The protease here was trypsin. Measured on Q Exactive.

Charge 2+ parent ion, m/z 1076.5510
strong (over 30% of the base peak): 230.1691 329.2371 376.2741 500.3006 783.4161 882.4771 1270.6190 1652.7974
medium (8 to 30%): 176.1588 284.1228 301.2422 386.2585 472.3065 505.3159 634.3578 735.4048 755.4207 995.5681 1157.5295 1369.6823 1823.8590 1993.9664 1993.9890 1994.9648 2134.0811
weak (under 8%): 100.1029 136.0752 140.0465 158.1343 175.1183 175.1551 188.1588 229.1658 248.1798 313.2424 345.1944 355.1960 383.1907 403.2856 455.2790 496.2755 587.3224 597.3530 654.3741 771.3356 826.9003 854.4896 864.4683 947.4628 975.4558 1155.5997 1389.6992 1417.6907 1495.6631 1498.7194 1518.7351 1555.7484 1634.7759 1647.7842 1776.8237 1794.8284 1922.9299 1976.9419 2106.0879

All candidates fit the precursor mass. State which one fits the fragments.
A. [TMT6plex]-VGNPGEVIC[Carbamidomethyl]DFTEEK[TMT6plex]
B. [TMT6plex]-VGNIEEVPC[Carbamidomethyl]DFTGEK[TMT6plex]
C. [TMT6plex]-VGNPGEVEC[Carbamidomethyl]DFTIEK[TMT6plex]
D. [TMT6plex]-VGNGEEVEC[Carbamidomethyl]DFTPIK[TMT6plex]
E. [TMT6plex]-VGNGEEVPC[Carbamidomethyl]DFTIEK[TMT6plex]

A. Per candidate, the matched b and y ions number 25 for A, 10 for B, 18 for C, 8 for D and 10 for E.

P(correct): 99%
Ion assignments:
* 230.1691 = tag ion
* 500.3006 = b3
* 882.4771 = b7
* 1270.6190 = b10
* 376.2741 = y1
* 783.4161 = b6
* 1652.7974 = y12
* 329.2371 = b1
* 1157.5295 = y7
* 301.2422 = a1
* 472.3065 = a3
* 505.3159 = y2
* 386.2585 = b2
* 995.5681 = b8
* 735.4048 = y4
* 1369.6823 = y9
* 1823.8590 = y14
* 634.3578 = y3
* 755.4207 = a6
* 284.1228 = internal PGE
* 383.1907 = internal PGEV
* 1555.7484 = y11
* 1498.7194 = y10
* 654.3741 = b5
* 1647.7842 = b13
* 826.9003 = y12++
* 1155.5997 = b9
* 854.4896 = a7
* 597.3530 = b4
* 1776.8237 = b14
* 1417.6907 = b11
* 1634.7759 = y12-H2O
* 496.2755 = internal PGEVI
* 864.4683 = b7-H2O
* 1518.7351 = b12
* 1389.6992 = a11